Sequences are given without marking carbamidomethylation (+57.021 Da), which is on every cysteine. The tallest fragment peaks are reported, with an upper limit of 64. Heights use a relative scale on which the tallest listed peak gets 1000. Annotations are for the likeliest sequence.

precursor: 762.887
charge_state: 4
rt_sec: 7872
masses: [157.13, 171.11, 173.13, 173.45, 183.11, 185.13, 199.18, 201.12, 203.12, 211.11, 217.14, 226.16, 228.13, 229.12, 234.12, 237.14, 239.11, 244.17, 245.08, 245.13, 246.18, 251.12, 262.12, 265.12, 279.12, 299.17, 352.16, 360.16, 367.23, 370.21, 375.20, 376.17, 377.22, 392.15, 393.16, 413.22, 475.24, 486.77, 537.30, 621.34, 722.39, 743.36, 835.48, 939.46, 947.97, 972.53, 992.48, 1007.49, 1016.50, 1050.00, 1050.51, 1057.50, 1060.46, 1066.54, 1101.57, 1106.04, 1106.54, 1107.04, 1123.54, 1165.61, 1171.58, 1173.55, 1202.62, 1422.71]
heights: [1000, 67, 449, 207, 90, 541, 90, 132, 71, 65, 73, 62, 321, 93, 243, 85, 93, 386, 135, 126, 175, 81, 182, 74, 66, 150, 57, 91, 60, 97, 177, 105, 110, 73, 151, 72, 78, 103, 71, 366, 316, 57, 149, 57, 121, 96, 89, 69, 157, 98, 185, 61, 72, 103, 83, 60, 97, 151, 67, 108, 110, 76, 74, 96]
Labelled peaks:
* 246.18 = y2 +VK
* 377.22 = y3 +M
* 621.34 = y5 +PF
* 722.39 = y6 +T
* 835.48 = y7 +I
* 972.53 = y8 +H
* 486.77 = y8^2
* 1101.57 = y9 +E
* 1202.62 = y10 +T
* 1422.71 = y12 +GY
* 947.97 = y16^2
* 1016.50 = y17^2 +H
* 1123.54 = y19^2 +DV
* 185.13 = b2 +AI
* 1007.49 = y17-H2O^2
* 1171.58 = y20-NH3^2
* 157.13 = a2
* 201.12 = LD-CO internal
* 217.14 = PF-CO internal
* 228.13 = IN internal
* 229.12 = LD internal
* 234.12 = NF-CO internal
* 237.14 = VH internal
* 239.11 = HT internal
* 245.13 = PF internal
* 251.12 = FM-CO internal
* 262.12 = NF internal
* 265.12 = YT internal
* 279.12 = FM internal
* 352.16 = DVH internal
* 360.16 = MLD internal
* 375.20 = INF internal
* 376.17 = PFM internal
* 393.16 = NFM internal
* 475.24 = PFMV internal
Putative peptide: AIINFMLDVHTLEEGYTEHITPFMVK
P(correct): 0.50
Other candidates: ALINFMLDVHTLEEGYTEHITPFMVK [0.50]
The sequence fits with Ile and with Leu.
Precursor neutral mass: 3047.519 Da

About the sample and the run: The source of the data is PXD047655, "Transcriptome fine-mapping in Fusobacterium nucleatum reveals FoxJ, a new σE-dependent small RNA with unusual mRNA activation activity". The sample is from Fusobacterium nucleatum subsp. nucleatum ATCC 23726. Experimental condition: strain: ATCC 23726; material: cells; genome: NZ_CP028109.1. Digested with trypsin. Fragmentation by HCD; spectra measured on Orbitrap Fusion.